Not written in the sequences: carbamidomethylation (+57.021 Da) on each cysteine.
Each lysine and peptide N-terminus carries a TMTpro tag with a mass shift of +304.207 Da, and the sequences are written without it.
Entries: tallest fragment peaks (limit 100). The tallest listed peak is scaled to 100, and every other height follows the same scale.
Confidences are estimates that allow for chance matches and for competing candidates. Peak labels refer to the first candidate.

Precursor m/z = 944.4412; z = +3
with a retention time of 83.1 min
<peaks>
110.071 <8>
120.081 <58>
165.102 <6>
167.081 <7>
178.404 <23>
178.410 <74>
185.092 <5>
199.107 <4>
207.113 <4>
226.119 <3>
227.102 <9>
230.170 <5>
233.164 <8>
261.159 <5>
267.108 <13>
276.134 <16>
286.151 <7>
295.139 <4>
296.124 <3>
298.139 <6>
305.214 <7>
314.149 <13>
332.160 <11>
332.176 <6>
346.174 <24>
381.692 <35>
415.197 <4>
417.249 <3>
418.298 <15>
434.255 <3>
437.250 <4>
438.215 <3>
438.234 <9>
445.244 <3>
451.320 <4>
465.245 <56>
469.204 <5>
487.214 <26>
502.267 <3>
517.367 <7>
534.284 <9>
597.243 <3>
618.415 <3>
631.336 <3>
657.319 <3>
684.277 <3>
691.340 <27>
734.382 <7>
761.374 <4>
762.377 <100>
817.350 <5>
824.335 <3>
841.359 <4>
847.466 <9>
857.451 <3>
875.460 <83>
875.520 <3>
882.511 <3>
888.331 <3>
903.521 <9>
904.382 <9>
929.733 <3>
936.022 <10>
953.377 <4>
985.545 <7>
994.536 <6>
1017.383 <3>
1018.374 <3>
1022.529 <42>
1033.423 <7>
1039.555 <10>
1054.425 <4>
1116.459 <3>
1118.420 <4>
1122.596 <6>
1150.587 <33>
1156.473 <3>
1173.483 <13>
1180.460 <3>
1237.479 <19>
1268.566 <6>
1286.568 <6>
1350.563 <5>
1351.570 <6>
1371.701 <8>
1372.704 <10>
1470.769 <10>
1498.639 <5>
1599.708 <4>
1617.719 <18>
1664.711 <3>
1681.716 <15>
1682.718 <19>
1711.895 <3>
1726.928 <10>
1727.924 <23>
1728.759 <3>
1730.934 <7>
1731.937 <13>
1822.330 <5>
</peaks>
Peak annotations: y4 487.214; y6 657.319; y7 817.350; y8 904.382; y9 1033.423; y10 1180.460; y11 1237.479; y12 1350.563; y15 1681.716; y15^2 841.359; b1 465.245; b3 691.340; b4 762.377; b5 875.460; b6 1022.529; b7 1150.587; y4-H2O 469.204; y10-CH4SO 1116.459; y11-CH4SO 1173.483; y12-CH4SO 1286.568; y15-CH4SO 1617.719; b5-H2O 857.451; a1 437.250; a4 734.382; a5 847.466; a6 994.536; a7 1122.596; internal PS-H2O 167.081; internal PS 185.092; internal PE-CO 199.107; internal QP 226.119; internal PE 227.102; internal LF-CO 233.164; internal LF 261.159; internal HE 267.108; internal FQ 276.134; internal PEA 298.139; internal PSF-H2O 314.149; internal PSF 332.160; internal PSFL 445.244; internal PSFLG 502.267; H immonium 110.071; F immonium 120.081; cleaved tag 305.214; y12 M+1 1351.570; y15 M+1 1682.718
Proposed sequence: CPEALFQPSFLGM[Oxidation]ESCGIHETT
Chance of being right: 99%
Mods: oxidation on M13
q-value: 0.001
Termini: one end was not made by the enzyme
Stretches of unproven order: P2-E3, P8-F10, G17-I18, H19-T22

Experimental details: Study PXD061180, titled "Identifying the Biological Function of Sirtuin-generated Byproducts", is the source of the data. Sample species: Homo sapiens. The study asks whether O-acetyl-ADP-ribose, a byproduct of sirtuin deacetylation, and related metabolites bind proteins. HCT116 cell lysates were treated with water or each metabolite, heated over a temperature gradient, and the soluble proteome was quantified in one TMTpro multiplex using a proteome integral solubility (PISA) assay. The runs are basic reversed-phase fractions of that single multiplex. Recorded for this sample: strain: HCT116; material: cell lysate; extract: soluble fraction after 48-58 °C heat gradient; multiplexed treatments: water control, O-acetyl-ADP-ribose, ADP-ribose, nicotinamide, NAD, AMP (1 mM each). Proteolysis was carried out with trypsin. Mass spectrometer: Orbitrap Fusion Lumos. Fragmentation method: HCD.